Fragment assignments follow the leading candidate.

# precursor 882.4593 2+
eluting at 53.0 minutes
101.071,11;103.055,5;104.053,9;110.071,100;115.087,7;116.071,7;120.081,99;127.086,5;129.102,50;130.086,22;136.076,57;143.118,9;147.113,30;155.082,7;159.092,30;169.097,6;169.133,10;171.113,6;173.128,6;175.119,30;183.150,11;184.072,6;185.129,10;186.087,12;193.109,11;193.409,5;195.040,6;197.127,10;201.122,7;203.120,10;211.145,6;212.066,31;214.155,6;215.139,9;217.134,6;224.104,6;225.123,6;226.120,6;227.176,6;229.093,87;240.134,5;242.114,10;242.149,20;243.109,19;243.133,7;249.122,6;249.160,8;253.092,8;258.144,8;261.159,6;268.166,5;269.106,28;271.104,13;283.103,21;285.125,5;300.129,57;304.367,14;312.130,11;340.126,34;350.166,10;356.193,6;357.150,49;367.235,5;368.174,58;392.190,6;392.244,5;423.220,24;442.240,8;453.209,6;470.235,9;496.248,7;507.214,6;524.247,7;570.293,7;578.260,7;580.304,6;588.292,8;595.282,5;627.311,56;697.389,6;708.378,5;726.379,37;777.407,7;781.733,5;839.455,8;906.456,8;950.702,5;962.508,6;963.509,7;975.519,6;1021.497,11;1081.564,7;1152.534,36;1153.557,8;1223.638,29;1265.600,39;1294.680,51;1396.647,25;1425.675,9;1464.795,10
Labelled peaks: y1 +K (147.113), y3 +FE (423.220), y4 +F (570.293), y5 +G (627.311), y6 +V (726.379), y7 +I (839.455), y9 +NQ (1081.564), y11 +AA (1223.638), y12 +A (1294.680), y14 +GI (1464.795), b2 +NN (229.093), b3 +A (300.129), b4 +G (357.150), b5 +I (470.235), y1-H2O (129.102), y1-NH3 (130.086), y2-H2O (258.144), y6-H2O (708.378), b2-NH3 (212.066), b3-NH3 (283.103), b4-NH3 (340.126), b5-NH3 (453.209), b6-NH3 (524.247), b7-NH3 (595.282), b11-NH3 (1021.497), a5 (442.240), internal GI-CO (143.118), internal GI (171.113), internal IA (185.129), internal NA (186.087), internal QI-CO (214.155), internal QI (242.149), internal NQ (243.109), internal NQI (356.193), imm. Q (101.071), imm. F (120.081)
Peptide: NNAGIAAANQIVGFFEK (99%)
Mods: none
Elemental formula: C79H122N22O24
Calculated mass: 1762.9002 Da
Error: +2.2 ppm
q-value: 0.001
Measured neutral mass: 1762.904 Da
Residues whose order the peaks leave open: N9-Q10, F15-E16

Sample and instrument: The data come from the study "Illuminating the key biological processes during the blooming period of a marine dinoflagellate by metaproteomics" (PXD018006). The specimen is from Prorocentrum donghaiense. Recorded for this sample: material: cells (field phytoplankton); setting: coastal sea, dinoflagellate bloom area; extract: tryptic peptides, high-pH reversed-phase fraction. Protein digestion was performed with trypsin. Spectra from Q Exactive HF, fragmentation method HCD.